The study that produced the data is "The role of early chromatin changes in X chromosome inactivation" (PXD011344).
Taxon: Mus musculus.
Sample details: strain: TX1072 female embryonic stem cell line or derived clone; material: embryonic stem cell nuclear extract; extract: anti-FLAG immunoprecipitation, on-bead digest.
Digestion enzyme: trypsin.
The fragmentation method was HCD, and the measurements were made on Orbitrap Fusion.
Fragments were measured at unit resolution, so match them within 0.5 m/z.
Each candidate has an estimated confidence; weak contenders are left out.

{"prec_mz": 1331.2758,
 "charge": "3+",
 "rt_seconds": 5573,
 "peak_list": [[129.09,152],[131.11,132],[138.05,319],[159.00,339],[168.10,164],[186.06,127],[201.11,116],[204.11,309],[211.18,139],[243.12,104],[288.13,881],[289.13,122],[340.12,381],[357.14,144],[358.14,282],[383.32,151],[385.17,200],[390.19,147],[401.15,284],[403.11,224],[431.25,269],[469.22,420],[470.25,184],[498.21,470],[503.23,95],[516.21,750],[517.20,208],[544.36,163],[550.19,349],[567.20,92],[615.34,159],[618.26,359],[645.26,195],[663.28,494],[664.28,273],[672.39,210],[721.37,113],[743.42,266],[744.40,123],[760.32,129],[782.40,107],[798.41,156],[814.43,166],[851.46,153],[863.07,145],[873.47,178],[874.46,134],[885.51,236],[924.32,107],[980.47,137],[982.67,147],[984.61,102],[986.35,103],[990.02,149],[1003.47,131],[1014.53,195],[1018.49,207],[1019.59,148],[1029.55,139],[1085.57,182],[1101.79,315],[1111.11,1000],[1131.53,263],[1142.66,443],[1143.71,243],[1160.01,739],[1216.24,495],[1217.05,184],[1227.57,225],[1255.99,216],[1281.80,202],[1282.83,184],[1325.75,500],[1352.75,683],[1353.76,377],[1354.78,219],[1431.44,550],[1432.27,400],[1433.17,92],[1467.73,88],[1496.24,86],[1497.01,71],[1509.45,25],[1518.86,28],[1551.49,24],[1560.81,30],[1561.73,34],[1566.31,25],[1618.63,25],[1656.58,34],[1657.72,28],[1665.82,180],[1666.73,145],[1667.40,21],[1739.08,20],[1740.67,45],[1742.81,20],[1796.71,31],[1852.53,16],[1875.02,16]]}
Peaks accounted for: 431.25 (y(4)); 544.36 (y(5)); 615.34 (y(6)); 672.39 (y(7)); 743.42 (y(8)); 814.43 (y(9)); 885.51 (y(10)); 1014.53 (y(11)); 1085.57 (y(12)); 1142.66 (y(13)); 1352.75 (y(15)); 1467.73 (y(16)); 798.41 (y(17)^2+); 863.07 (y(18)^2+); 986.35 (y(20)^2+); 1029.55 (y(21)^2+); 1101.79 (y(23)^2+); 1216.24 (y(26)^2+); 1281.80 (y(27)^2+); 1431.44 (y(30)^2+); 1796.71 (y(36)^2+); 159.00 (b(2)); 288.13 (b(3)); 401.15 (b(4)); 201.11 (b(4)^2+); 516.21 (b(5)); 663.28 (b(6)); 760.32 (b(7)); 873.47 (b(8)); 1131.53 (b(10)); 1561.73 (b(14)); 1618.63 (b(15)); 129.09 (y(1)-H2O); 498.21 (b(5)-H2O); 645.26 (b(6)-H2O); 131.11 (a(2)); 517.20 (b(5) iso1); 664.28 (b(6) iso1); 744.40 (y(8) iso1); 1143.71 (y(13) iso1); 1353.76 (y(15) iso1)
Possible sequences:
1) SAELDFPLEEPDSMGGDSGSMDEKDPLGAEAAAGALGQVK (99%)
Modified residues: none | Chemical formula: C167H263N43O66S2 | Error: +1.7 ppm | Source protein: Microprocessor complex subunit DGCR8 (Dgcr8, Q9EQM6) | Location: 385-424 | Stretches of unproven order: S1-A2, P11-S13, G16-D17, S18-G19, M21-D22, P26-L27, G37-K40